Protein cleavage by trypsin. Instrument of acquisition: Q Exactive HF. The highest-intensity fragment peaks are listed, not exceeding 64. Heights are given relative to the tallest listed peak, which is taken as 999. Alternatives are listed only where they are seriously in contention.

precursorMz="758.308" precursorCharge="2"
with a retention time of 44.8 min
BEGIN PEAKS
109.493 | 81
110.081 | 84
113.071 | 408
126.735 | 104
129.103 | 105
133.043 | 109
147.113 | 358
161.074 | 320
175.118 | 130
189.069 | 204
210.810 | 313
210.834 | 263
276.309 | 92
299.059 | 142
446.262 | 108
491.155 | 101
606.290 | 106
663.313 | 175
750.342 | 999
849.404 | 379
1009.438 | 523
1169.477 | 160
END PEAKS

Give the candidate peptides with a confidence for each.
GMGTC[Carbamidomethyl]C[Carbamidomethyl]VSGC[Carbamidomethyl]GEIK [99%]

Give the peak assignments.
  147.11 y1
  446.26 y4
  606.29 y5
  663.31 y6
  750.34 y7
  849.40 y8
  1009.44 y9
  1169.48 y10
  189.07 b2
  129.10 y1-H2O
  161.07 a2
  133.04 imm. C(cam)

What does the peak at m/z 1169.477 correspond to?
m/z 1169.477, ion y10, the last 10 residues (CCVSGCGEIK), charge 1+.

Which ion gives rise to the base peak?
You are looking at y7 at m/z 750.342, which corresponds to the last 7 residues (SGCGEIK), charge 1+.